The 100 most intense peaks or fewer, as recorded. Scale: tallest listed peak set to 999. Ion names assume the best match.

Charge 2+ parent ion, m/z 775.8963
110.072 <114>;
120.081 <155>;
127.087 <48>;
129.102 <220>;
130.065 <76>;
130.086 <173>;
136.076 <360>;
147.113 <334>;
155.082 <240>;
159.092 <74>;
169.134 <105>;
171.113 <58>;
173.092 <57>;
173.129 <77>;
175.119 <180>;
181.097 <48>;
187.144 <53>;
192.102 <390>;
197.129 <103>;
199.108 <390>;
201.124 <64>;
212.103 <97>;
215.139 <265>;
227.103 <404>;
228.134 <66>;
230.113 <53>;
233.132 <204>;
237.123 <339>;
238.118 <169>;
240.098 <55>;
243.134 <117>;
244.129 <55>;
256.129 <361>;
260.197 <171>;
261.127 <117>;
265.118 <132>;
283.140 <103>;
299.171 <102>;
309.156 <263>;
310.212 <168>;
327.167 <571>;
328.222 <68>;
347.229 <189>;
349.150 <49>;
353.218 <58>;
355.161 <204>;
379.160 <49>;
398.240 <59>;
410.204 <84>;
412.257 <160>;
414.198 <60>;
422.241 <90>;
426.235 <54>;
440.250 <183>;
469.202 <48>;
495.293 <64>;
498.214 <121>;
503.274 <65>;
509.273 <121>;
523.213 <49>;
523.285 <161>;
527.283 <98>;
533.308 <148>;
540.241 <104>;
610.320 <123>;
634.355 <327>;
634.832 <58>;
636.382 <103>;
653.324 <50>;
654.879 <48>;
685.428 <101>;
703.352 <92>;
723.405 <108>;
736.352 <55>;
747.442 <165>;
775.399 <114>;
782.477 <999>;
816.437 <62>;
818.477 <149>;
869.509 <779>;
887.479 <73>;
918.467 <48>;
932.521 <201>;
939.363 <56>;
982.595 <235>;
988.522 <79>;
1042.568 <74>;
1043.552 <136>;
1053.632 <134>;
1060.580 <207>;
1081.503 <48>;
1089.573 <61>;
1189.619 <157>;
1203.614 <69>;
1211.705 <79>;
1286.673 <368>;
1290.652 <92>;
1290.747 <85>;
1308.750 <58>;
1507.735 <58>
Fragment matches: y1 +K = 147.113 | y2 +I = 260.197 | y3 +S = 347.229 | y4 +W = 533.308 | y5 +T = 634.355 | y6 +I = 747.442 | y7 +A = 818.477 | y8 +N = 932.521 | y9 +Q = 1060.580 | y10 +E = 1189.619 | y11 +P = 1286.673 | b2 +YT = 265.118 | y1-H2O = 129.102 | y1-NH3 = 130.086 | y9-H2O = 1042.568 | y9-NH3 = 1043.552 | y11-H2O(2+) = 634.832 | a2 = 237.123 | int. NAI = 299.171 | int. PEQ = 355.161 | int. PEQN = 469.202 | int. PEQNA = 540.241 | int. PEQNAI = 653.324 | immonium Y = 136.076 | immonium W = 159.092
Sequence: YTPEQNAITWSIK
Confidence: secure
PTMs: none
Formula: C71H107N17O22
Error: +0.3 ppm
Matched intensity: 30%
Cleavages seen: 11 of 12
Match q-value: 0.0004
Measured neutral mass: 1549.778 Da

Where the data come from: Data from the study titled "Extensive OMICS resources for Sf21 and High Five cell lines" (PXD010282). Organisms in this study: Spodoptera frugiperda and Trichoplusia ni. The protein sample was treated with trypsin for digestion. The peak lists were processed by MaxQuant, which moves fragments of known charge to their 1+ m/z.